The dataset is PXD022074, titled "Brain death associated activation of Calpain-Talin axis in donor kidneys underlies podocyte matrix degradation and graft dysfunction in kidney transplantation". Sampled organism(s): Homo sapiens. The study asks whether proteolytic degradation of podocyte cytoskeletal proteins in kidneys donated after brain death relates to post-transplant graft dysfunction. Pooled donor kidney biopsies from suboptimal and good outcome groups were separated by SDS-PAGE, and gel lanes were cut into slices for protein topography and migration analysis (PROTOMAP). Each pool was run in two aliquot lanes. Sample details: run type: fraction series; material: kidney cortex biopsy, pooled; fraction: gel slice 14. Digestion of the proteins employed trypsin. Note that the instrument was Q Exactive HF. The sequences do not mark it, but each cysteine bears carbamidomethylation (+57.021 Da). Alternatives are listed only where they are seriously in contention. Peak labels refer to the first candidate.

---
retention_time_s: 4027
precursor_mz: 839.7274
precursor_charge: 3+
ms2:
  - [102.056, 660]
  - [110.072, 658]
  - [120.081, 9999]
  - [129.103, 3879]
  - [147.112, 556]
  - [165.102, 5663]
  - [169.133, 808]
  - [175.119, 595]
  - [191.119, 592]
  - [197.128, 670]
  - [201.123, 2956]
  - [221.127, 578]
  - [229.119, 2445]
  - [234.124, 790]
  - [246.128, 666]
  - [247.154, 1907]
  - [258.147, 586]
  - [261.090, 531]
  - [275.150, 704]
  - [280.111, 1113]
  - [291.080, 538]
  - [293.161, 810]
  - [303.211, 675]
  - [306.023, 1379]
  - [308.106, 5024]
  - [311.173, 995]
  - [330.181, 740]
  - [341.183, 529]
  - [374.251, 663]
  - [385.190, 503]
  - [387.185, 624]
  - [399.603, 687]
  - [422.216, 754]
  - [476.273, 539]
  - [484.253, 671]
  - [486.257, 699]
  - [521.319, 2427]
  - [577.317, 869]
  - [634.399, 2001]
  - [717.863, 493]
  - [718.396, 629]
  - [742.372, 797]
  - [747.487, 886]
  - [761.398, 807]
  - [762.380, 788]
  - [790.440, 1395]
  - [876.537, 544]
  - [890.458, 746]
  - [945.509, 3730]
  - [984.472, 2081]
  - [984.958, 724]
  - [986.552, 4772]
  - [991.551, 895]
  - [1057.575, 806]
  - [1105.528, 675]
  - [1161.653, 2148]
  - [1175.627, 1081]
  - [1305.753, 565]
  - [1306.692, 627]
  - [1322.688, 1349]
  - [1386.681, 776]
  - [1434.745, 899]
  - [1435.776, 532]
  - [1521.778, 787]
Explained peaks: 147.112: y1 +K, 303.211: y2 +R, 374.251: y3 +A, 521.319: y4 +F, 634.399: y5 +I, 747.487: y6 +L, 876.537: y7 +E, 991.551: y8 +D, 1161.653: y10 +GL, 1434.745: y13 +GSE, 1521.778: y14 +S, 761.398: y14++, 890.458: y16++ +EE, 984.472: y18++ +GM, 1105.528: y20++ +LE, 308.106: b2 +FC, 129.103: y1-H2O, 280.111: a2, 102.056: imm. E, 120.081: imm. F
Best candidate: FCLEGMEESGSEGLDELIFARK [near certain]
Molecular formula: C108H169N27O38S2
Mass error: +1.6 ppm
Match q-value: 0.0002
Protein's organism: Homo sapiens
Neutral mass: 2516.160 Da
Likely co-fragmented peptide: VETGVLKPGMVVTFAPVNVTTEVK (3+), giving 229.119: b2, 387.185: b4, 476.273: y4, 486.257: b5, 577.317: y5, 986.552: y9